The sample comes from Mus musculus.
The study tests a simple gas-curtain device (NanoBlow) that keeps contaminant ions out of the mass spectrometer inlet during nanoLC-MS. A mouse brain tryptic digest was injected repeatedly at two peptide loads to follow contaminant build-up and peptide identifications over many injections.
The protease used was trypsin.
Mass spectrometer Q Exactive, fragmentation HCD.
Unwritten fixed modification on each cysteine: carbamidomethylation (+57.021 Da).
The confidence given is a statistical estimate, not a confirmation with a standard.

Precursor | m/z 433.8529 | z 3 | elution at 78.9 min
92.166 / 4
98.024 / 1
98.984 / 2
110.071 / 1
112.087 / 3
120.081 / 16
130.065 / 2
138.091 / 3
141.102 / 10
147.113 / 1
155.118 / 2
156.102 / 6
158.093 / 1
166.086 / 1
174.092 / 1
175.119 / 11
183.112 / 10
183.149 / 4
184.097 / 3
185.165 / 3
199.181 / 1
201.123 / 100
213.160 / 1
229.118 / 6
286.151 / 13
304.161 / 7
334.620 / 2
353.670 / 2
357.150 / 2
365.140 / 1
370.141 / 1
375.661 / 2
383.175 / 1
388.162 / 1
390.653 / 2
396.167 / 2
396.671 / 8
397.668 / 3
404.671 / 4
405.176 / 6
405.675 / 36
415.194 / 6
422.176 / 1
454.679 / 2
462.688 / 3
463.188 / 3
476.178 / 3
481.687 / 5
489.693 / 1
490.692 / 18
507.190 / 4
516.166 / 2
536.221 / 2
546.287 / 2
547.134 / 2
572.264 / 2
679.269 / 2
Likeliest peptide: DLFDPIIEER and an iron(III) ion in place of three protons (+52.911 Da), position not fixed by the fragments
Est. probability: 0.90
Protein: Creatine kinase B-type (Ckb, Q04447); Protein's organism: Mus musculus; Measured neutral mass: 1298.537 Da
Peak identities:
a2 201.123
imm(F) 120.081
y2-18 286.151
y1 175.119
y2 304.161
b2 229.118
y3-18 415.194
imm(R-17) 112.087
y7^2 isotope 463.188
y7^2 462.688
y4 546.287
y8^2 536.221
y1-17 158.093